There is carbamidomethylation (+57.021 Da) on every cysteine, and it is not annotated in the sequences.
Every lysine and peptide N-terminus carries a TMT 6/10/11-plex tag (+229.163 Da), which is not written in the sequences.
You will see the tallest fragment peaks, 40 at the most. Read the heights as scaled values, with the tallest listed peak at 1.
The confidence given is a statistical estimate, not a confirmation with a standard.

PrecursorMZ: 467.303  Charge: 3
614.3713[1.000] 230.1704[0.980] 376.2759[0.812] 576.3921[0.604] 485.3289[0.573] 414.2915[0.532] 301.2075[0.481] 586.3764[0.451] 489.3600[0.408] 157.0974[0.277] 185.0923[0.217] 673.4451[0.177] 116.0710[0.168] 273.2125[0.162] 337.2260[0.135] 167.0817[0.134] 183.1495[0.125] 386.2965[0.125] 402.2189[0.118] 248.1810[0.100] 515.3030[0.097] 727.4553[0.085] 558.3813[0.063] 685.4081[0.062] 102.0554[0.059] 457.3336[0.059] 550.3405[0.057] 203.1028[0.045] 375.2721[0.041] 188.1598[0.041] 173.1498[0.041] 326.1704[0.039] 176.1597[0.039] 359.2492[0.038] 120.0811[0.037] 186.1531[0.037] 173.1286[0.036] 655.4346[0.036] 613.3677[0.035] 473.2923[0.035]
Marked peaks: 614.37 b4+ | 230.17 tag ion | 376.28 y1+ | 576.39 y3+ | 485.33 b3+ | 414.29 b2+ | 301.21 b1+ | 586.38 a4+ | 489.36 y2+ | 157.10 int PS-CO | 185.09 int PS | 673.45 y4+ | 273.21 a1+ | 337.23 y4++ | 167.08 int PS-H2O | 386.30 a2+ | 727.46 b5+ | 558.38 y3-H2O+ | 102.06 E immonium | 457.33 a3+ | 359.25 y1-NH3+ | 655.43 y4-H2O+
Peptide call: AIAELPSLK
Posterior probability: 99%
Modified residues: only the fixed ones
Calculated monoisotopic mass: 1398.8852 Da
Intensity explained: 87%
Bonds covered: 8 of 8
Measured neutral mass: 1398.887 Da
Stretches of unproven order: none

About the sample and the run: Source organism: Emiliania huxleyi. Enzyme: trypsin. Mass spectrometer: Q Exactive HF. Fragmentation method: HCD.